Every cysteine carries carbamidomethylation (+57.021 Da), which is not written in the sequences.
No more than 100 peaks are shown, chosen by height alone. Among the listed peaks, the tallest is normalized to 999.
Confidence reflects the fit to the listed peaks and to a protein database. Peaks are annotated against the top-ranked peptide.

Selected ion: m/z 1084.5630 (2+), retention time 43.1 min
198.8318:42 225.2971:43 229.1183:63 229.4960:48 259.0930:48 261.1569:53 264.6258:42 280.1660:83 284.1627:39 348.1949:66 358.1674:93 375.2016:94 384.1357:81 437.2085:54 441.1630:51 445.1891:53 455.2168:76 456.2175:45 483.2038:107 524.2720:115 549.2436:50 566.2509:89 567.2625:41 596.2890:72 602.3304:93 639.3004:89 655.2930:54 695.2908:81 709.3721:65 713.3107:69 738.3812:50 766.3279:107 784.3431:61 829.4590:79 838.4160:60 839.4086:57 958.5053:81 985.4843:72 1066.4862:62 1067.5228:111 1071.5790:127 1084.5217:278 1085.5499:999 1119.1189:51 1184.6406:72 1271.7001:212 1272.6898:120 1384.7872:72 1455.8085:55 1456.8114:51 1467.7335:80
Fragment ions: 261.1569 (y2 +NK), 375.2016 (y3 +N), 602.3304 (y5 +NI), 829.4590 (y7 +NI), 958.5053 (y8 +E), 1071.5790 (y9 +I), 1271.7001 (y11 +SI), 1384.7872 (y12 +I), 1455.8085 (y13 +A), 455.2168 (b4), 713.3107 (b6 +EE), 784.3431 (b7 +A), 358.1674 (y3-NH3), 437.2085 (b4-H2O), 566.2509 (b5-H2O), 695.2908 (b6-H2O), 766.3279 (b7-H2O), 229.1183 (int. VE), 259.0930 (int. EE), 456.2175 (b4 iso1), 1456.8114 (y13 iso1)
Best hit: EPVEEEAISIIENININNK
Estimated confidence: almost certain
Modifications: none
Share of listed intensity explained: 35%
Cleavages seen: 10 of 18
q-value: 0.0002
Order taken from the database: E1-E4, S9-I10, N13-I14, N15-I16, N18-K19

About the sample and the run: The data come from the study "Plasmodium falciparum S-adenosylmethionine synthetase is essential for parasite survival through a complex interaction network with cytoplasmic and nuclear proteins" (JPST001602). The study characterises S-adenosylmethionine synthetase (PfSAMS) of Plasmodium falciparum with a conditional knockdown and proximity-dependent biotin identification (BioID). Parasite lines expressing PfSAMS fused to GFP-BirA were biotin-labelled, and biotinylated proteins from schizonts or gametocytes were enriched on streptavidin and compared with controls to define the PfSAMS interaction network. The sample: organism: Plasmodium falciparum; strain: NF54; extract: streptavidin pull-down of biotinylated proteins; method: nanoLC-MS/MS Orbitrap Exploris 480 DDA positive mode. enzyme=trypsin. Fragmentation mode: HCD.